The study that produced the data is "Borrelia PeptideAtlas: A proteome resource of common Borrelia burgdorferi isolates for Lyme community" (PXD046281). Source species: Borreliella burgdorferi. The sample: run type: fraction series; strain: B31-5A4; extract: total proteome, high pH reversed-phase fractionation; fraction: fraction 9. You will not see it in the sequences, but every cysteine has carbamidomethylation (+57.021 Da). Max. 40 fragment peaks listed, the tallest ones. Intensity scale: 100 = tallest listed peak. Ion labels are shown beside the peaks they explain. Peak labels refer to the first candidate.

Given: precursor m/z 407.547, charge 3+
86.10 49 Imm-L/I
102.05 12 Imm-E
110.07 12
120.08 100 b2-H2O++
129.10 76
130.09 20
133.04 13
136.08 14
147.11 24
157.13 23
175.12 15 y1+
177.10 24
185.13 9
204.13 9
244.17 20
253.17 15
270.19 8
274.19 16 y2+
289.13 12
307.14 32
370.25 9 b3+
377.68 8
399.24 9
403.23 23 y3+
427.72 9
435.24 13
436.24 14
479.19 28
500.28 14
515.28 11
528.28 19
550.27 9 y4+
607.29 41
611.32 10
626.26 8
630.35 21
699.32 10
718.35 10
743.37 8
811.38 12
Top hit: KQLVDSM(ox)EVR - very high
Formula: C50H89N15O18S
Monoisotopic mass: 1219.6231 Da
Measured neutral mass: 1219.619 Da